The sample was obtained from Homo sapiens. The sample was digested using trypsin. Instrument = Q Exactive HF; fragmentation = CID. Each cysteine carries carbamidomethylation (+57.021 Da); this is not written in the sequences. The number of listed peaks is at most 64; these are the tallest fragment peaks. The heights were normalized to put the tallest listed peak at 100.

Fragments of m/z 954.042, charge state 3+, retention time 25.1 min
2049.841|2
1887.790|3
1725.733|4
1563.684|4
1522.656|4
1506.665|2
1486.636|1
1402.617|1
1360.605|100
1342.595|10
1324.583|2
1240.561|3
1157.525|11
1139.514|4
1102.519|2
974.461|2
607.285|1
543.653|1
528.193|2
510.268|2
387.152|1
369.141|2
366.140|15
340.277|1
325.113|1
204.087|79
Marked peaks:
204.087 → HexNAc
366.140 → HexHexNAc
369.141 → b3-H2O+
387.152 → b3+
510.268 → y4+
528.193 → Hex2HexNAc
607.285 → y5-NH3+
1157.525 → Y0+
1360.605 → Y1+
1563.684 → Y2+
1725.733 → Y3+
1887.790 → Y4+
2049.841 → Y5+
Suggested sequence: EEQFNSTFR plus an N-glycan near 1703 Da; its composition is open [90%]